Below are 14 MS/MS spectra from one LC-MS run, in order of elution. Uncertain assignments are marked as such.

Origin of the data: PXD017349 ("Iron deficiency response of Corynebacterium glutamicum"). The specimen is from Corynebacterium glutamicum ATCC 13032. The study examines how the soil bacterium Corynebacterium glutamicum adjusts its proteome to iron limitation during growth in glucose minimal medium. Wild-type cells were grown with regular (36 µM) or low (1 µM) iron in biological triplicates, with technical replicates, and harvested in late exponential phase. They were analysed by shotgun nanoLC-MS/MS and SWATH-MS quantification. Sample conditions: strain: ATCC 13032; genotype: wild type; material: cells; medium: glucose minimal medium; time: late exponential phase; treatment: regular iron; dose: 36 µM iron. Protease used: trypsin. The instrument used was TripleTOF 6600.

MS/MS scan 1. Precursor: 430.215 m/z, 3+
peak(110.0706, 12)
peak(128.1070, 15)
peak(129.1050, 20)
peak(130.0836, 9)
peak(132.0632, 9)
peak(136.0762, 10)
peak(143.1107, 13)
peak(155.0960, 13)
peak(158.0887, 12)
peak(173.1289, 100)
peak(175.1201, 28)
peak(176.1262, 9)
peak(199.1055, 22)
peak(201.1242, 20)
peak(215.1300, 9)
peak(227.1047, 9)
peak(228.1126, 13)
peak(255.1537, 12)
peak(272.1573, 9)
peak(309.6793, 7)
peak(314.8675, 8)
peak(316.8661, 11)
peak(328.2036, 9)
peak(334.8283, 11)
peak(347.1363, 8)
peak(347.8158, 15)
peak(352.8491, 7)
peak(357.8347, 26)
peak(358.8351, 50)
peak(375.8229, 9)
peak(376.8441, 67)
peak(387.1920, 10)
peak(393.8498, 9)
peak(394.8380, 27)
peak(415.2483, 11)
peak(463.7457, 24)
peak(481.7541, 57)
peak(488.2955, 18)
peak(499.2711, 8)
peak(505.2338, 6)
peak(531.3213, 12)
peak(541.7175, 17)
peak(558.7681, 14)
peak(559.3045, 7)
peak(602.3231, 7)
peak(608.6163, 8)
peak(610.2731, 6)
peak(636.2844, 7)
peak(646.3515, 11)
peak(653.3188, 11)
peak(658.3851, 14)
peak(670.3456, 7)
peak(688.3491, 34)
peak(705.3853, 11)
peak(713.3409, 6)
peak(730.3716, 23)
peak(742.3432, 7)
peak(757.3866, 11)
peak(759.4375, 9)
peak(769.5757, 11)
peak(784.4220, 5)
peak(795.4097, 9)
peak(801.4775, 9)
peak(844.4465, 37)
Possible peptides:
- TVEDPEWTRR, uncertain
Interpreted peaks: a2+ at 173.13 | y1+ at 175.12 | b2+ at 201.12 | y4++ at 309.68 | y3-NH3+ at 415.25 | y5-NH3+ at 730.37 | y6+ at 844.45

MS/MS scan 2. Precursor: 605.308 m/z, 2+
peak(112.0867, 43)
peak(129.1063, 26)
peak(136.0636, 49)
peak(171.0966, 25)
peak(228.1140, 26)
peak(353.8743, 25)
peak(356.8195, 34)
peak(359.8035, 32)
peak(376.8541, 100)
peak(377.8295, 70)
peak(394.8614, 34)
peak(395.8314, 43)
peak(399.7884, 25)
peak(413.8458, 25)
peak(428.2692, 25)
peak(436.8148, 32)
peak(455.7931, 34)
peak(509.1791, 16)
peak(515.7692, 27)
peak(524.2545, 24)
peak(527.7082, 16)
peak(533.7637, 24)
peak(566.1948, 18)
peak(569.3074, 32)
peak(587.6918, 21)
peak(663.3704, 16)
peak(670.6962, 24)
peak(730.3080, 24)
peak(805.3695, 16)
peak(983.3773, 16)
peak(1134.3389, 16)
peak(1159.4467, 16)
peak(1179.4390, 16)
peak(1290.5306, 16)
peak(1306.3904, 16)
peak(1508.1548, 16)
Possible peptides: unassigned

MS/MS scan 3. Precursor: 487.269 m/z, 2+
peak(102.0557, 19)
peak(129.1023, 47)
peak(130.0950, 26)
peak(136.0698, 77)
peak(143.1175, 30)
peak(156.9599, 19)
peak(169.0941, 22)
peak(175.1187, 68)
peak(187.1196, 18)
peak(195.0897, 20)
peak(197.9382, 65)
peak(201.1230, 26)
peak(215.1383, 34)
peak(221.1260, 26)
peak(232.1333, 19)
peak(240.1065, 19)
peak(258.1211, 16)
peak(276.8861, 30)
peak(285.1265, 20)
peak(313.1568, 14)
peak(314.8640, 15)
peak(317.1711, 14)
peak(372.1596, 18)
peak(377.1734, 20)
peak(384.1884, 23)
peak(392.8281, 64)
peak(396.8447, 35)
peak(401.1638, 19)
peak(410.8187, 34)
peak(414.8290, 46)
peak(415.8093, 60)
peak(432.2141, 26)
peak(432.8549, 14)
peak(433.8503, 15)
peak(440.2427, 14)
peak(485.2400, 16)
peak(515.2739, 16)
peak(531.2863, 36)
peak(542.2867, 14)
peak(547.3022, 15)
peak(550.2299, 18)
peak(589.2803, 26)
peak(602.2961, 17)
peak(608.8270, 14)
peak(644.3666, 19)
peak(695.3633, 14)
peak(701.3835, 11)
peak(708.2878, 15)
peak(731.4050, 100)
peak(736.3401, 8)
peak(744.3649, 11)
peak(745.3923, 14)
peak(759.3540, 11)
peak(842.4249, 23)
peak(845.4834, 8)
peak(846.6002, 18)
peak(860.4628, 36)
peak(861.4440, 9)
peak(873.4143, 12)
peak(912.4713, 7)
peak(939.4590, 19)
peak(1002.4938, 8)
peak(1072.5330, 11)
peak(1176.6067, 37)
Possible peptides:
- LESLVEGAR, probable
Explained intensity: 23%
Interpreted peaks: imm(E) at 102.06 | y1+ at 175.12 | a2+ at 215.14 | y4+ at 432.21 | y5+ at 531.29 | y6+ at 644.37 | y7+ at 731.41 | y8-H2O+ at 842.42 | y8+ at 860.46

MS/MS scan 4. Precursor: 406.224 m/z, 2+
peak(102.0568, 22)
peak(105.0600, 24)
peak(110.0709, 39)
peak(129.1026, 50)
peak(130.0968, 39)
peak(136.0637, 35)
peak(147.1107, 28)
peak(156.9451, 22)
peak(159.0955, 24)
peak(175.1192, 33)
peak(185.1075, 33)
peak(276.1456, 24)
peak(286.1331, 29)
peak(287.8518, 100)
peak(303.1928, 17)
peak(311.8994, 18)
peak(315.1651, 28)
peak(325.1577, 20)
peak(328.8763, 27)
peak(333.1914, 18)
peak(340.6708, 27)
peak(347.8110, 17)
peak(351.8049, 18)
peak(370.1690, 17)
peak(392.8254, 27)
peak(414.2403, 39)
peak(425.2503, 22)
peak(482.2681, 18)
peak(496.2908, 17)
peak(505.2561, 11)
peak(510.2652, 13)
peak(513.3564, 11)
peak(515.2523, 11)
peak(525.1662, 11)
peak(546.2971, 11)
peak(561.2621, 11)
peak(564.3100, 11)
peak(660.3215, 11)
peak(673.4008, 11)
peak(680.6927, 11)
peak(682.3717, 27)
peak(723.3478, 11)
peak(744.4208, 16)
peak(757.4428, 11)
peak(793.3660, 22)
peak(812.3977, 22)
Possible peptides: unidentified

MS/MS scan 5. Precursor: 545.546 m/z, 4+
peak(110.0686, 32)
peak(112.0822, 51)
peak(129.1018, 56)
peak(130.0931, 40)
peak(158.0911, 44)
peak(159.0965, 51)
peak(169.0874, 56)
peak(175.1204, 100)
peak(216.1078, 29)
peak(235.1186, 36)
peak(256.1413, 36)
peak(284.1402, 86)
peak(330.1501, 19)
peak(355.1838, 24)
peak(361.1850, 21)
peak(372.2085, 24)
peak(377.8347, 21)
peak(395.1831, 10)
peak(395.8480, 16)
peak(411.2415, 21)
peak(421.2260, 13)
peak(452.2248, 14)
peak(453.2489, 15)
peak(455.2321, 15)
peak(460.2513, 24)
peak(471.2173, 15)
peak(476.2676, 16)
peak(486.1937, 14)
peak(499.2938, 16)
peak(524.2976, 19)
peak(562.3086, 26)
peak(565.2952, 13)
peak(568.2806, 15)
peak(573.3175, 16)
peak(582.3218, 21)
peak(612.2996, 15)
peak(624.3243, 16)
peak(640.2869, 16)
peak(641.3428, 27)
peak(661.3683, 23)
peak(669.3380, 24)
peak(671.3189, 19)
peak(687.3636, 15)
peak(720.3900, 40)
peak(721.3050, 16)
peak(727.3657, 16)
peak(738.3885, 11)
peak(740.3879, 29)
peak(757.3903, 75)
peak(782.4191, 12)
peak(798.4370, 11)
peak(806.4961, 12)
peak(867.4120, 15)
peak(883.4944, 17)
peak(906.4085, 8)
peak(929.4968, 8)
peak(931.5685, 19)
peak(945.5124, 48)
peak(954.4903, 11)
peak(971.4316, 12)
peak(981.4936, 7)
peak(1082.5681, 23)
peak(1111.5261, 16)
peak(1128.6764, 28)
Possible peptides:
- GKPWVEGALISQRPAEVADR, outside chance
Interpreted peaks: y1-NH3+ at 158.09 | y1+ at 175.12 | y3+ at 361.19 | b4-NH3+ at 452.22 | y4+ at 460.25 | y7+ at 757.39 | b18++ at 945.51

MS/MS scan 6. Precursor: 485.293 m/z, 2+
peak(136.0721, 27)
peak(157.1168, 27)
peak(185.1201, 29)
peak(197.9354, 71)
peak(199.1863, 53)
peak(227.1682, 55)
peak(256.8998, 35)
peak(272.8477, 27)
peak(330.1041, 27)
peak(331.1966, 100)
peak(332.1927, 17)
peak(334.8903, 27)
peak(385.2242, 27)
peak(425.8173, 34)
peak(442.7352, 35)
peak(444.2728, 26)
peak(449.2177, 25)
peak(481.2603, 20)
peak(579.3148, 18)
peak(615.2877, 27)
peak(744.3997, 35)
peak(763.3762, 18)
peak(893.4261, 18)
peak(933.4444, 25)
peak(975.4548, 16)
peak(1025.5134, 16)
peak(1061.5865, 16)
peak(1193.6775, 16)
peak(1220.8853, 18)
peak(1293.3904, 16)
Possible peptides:
- LLAPMLPSK, uncertain
Interpreted peaks: y3+ at 331.20 | y4+ at 444.27

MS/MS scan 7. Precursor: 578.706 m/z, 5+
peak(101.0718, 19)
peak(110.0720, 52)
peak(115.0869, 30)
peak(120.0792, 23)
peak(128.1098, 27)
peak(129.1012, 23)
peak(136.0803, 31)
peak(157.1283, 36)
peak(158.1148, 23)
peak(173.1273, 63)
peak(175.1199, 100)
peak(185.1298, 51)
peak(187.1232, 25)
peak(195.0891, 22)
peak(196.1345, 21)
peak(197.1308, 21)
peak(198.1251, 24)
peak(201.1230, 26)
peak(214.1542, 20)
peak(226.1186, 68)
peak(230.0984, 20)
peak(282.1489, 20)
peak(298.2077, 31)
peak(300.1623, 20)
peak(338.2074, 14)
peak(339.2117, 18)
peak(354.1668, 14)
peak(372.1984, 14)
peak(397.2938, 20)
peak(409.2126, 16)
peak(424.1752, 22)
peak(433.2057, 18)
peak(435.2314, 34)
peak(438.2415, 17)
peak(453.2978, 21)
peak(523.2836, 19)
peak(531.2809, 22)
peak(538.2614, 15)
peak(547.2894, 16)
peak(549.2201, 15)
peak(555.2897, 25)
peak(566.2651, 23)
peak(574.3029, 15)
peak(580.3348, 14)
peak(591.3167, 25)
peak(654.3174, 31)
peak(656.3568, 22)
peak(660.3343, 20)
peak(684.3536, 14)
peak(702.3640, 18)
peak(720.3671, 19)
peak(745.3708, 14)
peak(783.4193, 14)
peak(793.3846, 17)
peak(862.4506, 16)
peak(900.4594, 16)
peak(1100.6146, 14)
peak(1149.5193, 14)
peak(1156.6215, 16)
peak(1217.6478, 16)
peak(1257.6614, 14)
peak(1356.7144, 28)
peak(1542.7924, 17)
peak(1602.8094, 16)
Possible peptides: none found

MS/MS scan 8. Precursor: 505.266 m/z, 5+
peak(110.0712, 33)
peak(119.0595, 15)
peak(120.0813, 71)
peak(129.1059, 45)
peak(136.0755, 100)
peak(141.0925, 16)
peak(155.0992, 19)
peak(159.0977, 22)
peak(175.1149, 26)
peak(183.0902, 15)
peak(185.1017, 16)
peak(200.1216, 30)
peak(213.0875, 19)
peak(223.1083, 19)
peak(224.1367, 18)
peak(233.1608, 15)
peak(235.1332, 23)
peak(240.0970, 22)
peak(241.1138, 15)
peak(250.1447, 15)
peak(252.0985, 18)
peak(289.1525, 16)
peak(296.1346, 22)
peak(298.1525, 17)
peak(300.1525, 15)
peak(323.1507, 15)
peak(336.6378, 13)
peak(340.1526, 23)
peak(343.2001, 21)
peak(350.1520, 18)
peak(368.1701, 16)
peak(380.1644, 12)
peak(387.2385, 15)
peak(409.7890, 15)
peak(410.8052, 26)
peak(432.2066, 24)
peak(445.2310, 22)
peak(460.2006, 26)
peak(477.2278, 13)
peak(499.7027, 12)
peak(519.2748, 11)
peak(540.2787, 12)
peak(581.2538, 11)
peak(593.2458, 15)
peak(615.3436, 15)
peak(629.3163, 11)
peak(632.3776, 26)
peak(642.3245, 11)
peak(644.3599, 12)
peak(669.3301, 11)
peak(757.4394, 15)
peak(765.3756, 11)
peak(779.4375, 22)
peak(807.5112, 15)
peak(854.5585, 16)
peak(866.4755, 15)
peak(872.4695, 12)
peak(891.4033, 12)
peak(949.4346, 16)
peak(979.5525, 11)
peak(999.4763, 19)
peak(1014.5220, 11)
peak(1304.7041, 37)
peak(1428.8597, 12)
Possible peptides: no reliable match

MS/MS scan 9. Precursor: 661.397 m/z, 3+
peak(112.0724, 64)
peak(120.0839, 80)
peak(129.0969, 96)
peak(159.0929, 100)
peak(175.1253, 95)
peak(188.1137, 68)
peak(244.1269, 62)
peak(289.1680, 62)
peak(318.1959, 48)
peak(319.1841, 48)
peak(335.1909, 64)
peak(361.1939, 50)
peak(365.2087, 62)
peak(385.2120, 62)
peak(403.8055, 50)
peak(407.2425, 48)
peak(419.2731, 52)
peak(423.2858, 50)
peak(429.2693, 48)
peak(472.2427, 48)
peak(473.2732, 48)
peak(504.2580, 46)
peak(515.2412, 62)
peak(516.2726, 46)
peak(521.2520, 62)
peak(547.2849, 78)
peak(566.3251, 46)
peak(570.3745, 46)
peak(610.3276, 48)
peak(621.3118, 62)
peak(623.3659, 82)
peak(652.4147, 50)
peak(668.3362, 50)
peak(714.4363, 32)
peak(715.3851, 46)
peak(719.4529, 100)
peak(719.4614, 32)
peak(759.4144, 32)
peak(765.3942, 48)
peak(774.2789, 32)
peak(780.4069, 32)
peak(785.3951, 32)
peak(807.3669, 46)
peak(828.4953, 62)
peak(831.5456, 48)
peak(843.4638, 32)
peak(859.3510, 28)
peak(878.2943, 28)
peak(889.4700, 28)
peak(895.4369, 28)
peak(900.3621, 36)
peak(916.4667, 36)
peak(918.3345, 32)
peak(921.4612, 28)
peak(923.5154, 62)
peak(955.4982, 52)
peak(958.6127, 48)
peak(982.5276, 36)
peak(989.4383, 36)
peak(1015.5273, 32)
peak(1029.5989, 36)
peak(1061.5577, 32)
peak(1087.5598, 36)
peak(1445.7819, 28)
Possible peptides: not identified

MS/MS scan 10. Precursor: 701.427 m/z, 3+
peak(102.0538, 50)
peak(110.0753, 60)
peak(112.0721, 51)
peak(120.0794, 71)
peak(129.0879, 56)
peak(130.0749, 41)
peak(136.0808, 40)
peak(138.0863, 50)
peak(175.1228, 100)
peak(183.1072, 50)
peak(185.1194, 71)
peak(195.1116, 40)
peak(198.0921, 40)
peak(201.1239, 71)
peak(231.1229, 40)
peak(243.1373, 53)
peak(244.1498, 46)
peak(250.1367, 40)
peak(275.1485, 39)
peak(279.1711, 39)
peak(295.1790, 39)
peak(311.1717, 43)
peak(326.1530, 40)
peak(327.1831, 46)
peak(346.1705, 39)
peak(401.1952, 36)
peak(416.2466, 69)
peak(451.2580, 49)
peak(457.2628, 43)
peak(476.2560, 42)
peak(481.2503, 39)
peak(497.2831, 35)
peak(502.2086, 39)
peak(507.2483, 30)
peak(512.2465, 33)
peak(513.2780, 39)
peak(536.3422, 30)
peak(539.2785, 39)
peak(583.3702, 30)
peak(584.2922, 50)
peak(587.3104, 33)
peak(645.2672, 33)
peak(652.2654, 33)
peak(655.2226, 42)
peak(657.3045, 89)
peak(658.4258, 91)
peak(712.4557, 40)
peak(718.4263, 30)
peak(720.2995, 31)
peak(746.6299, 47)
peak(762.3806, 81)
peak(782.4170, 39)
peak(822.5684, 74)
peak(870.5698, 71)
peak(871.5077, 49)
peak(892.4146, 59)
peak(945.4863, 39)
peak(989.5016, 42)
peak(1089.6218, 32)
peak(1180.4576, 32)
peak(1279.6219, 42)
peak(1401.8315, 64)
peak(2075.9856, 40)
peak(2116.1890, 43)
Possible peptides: no reliable match

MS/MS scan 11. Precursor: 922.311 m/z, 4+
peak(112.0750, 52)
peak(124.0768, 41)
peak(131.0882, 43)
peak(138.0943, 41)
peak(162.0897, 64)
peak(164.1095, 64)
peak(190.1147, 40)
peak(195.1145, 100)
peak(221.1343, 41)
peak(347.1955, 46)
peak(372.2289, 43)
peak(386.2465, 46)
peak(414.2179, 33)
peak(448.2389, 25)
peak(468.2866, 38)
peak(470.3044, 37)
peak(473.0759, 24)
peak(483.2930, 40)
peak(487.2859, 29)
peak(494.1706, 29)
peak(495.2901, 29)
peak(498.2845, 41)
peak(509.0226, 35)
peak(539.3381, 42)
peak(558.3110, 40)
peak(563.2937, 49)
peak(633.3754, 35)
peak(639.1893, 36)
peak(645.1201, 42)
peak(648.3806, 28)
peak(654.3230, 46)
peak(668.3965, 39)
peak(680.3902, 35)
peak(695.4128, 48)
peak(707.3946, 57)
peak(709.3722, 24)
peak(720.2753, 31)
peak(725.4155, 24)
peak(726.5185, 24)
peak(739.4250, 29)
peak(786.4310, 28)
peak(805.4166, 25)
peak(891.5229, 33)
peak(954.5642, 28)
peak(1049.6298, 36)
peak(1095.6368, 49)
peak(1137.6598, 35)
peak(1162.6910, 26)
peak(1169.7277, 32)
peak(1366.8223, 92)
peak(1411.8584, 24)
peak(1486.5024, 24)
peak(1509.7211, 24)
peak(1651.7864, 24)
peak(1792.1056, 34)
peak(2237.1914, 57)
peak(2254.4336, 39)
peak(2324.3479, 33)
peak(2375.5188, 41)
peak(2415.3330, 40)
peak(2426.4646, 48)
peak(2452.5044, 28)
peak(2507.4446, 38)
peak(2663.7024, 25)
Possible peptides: none found

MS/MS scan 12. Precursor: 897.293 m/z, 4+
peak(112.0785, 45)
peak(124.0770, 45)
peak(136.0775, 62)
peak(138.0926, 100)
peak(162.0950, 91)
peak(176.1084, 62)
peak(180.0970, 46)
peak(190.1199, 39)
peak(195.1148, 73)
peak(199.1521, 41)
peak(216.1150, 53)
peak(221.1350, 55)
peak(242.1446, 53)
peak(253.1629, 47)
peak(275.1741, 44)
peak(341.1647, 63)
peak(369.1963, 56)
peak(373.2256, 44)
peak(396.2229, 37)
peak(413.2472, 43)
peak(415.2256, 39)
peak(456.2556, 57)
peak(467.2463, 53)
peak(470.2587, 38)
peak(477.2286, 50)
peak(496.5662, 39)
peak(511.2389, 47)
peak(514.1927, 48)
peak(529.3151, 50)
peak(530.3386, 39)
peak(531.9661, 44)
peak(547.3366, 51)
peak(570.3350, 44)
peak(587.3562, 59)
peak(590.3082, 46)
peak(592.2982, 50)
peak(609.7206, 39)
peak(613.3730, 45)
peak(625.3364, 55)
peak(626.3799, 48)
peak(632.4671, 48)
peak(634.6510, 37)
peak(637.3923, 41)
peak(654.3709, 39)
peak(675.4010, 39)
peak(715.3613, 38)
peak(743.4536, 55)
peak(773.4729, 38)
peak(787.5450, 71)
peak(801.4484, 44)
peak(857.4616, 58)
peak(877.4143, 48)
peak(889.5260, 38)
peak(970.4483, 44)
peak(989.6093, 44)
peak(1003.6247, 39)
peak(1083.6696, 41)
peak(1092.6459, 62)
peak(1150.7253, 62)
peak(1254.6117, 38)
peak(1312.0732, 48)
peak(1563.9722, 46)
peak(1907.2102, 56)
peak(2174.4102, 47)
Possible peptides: not identified

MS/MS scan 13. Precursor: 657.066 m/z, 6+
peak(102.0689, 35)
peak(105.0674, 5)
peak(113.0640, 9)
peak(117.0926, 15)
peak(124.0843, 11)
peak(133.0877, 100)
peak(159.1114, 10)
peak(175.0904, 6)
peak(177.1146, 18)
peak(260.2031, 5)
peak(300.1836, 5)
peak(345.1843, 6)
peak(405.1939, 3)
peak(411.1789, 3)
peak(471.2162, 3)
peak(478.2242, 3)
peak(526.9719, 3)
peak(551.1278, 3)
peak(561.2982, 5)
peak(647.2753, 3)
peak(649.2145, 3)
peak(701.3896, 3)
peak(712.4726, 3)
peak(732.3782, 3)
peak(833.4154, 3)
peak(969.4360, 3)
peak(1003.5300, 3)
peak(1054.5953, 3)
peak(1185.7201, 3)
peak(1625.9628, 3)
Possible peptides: no confident match

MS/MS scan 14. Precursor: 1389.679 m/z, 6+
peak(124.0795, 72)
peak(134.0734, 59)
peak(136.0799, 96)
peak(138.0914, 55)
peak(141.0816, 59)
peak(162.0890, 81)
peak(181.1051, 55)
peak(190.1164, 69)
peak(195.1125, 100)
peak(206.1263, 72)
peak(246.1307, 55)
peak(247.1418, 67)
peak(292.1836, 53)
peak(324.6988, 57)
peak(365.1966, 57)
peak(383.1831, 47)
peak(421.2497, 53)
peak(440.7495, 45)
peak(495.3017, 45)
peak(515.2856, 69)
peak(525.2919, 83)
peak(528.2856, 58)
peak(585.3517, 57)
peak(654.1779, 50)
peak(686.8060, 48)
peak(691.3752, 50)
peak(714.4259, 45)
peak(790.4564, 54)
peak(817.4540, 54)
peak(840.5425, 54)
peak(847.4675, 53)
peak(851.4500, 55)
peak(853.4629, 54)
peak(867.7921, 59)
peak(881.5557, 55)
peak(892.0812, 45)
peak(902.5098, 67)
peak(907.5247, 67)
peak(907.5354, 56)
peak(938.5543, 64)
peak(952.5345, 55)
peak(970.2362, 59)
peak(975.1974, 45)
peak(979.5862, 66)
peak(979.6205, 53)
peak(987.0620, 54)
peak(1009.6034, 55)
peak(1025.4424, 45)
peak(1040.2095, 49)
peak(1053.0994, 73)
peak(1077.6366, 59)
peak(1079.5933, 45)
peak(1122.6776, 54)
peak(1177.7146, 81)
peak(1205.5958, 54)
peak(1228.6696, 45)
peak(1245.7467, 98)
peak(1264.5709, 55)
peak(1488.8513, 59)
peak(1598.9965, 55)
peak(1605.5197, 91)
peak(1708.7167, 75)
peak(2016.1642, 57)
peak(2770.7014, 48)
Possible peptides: none found